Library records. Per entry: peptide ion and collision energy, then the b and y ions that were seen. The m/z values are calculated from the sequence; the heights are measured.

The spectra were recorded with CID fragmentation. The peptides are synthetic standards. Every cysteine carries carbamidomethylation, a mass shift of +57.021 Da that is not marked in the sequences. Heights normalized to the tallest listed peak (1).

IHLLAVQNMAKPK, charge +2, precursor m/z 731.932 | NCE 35
m/z 244.166 intensity 0.257 annotation y2,
m/z 251.150 intensity 0.424 annotation b2,
m/z 324.216 intensity 0.056 annotation b6²⁺,
m/z 364.234 intensity 0.777 annotation b3,
m/z 372.261 intensity 0.158 annotation y3,
m/z 388.245 intensity 0.152 annotation b7²⁺,
m/z 443.298 intensity 0.060 annotation y4,
m/z 445.266 intensity 0.015 annotation b8²⁺,
m/z 458.258 intensity 0.010 annotation y8²⁺,
m/z 477.318 intensity 0.199 annotation b4,
m/z 493.776 intensity 0.028 annotation y9²⁺,
m/z 510.787 intensity 0.022 annotation b9²⁺,
m/z 546.305 intensity 0.012 annotation b10²⁺,
m/z 548.355 intensity 0.338 annotation b5,
m/z 550.318 intensity 0.016 annotation y10²⁺,
m/z 574.338 intensity 0.092 annotation y5,
m/z 606.860 intensity 0.362 annotation y11²⁺,
m/z 610.353 intensity 0.048 annotation b11²⁺,
m/z 647.424 intensity 0.403 annotation b6,
m/z 658.879 intensity 0.080 annotation b12²⁺,
m/z 675.390 intensity 0.585 annotation y12²⁺,
m/z 688.381 intensity 0.245 annotation y6,
m/z 775.482 intensity 0.168 annotation b7,
m/z 816.440 intensity 0.451 annotation y7,
m/z 889.525 intensity 0.120 annotation b8,
m/z 915.508 intensity 0.624 annotation y8,
m/z 986.545 intensity 0.983 annotation y9,
m/z 1020.566 intensity 0.254 annotation b9,
m/z 1091.603 intensity 0.672 annotation b10,
m/z 1099.629 intensity 0.862 annotation y10,
m/z 1212.713 intensity 1.000 annotation y11,
m/z 1219.698 intensity 0.886 annotation b11,
m/z 1316.751 intensity 0.006 annotation b12

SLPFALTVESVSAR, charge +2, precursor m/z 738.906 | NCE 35
m/z 246.156 intensity 0.021 annotation y2,
m/z 298.176 intensity 0.002 annotation b3,
m/z 333.188 intensity 0.072 annotation y3,
m/z 374.203 intensity 0.001 annotation y7²⁺,
m/z 432.257 intensity 0.049 annotation y4,
m/z 445.245 intensity 0.004 annotation b4,
m/z 481.269 intensity 0.001 annotation y9²⁺,
m/z 516.282 intensity 0.023 annotation b5,
m/z 519.289 intensity 0.101 annotation y5,
m/z 590.322 intensity 0.001 annotation y11²⁺,
m/z 629.366 intensity 0.110 annotation b6,
m/z 638.848 intensity 1.000 annotation y12²⁺,
m/z 648.331 intensity 0.171 annotation y6,
m/z 695.390 intensity 0.007 annotation y13²⁺,
m/z 730.413 intensity 0.026 annotation b7,
m/z 747.400 intensity 0.084 annotation y7,
m/z 829.482 intensity 0.035 annotation b8,
m/z 848.447 intensity 0.150 annotation y8,
m/z 958.524 intensity 0.042 annotation b9,
m/z 961.531 intensity 0.085 annotation y9,
m/z 1032.568 intensity 0.036 annotation y10,
m/z 1045.556 intensity 0.026 annotation b10,
m/z 1144.625 intensity 0.023 annotation b11,
m/z 1179.637 intensity 0.011 annotation y11,
m/z 1231.657 intensity 0.032 annotation b12,
m/z 1276.690 intensity 0.035 annotation y12,
m/z 1302.694 intensity 0.003 annotation b13

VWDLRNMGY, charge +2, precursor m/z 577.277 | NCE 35
m/z 182.081 intensity 0.071 annotation y1,
m/z 239.103 intensity 0.146 annotation y2,
m/z 286.155 intensity 0.320 annotation b2,
m/z 370.143 intensity 0.034 annotation y3,
m/z 377.189 intensity 0.005 annotation y6²⁺,
m/z 392.709 intensity 0.001 annotation b6²⁺,
m/z 401.182 intensity 0.178 annotation b3,
m/z 458.229 intensity 0.045 annotation b7²⁺,
m/z 484.186 intensity 0.046 annotation y4,
m/z 486.740 intensity 0.206 annotation b8²⁺,
m/z 514.266 intensity 0.038 annotation b4,
m/z 527.742 intensity 0.183 annotation y8²⁺,
m/z 640.287 intensity 0.163 annotation y5,
m/z 670.367 intensity 0.092 annotation b5,
m/z 753.371 intensity 0.177 annotation y6,
m/z 784.410 intensity 0.052 annotation b6,
m/z 868.398 intensity 1.000 annotation y7,
m/z 915.451 intensity 0.334 annotation b7,
m/z 972.472 intensity 0.210 annotation b8,
m/z 1054.477 intensity 0.035 annotation y8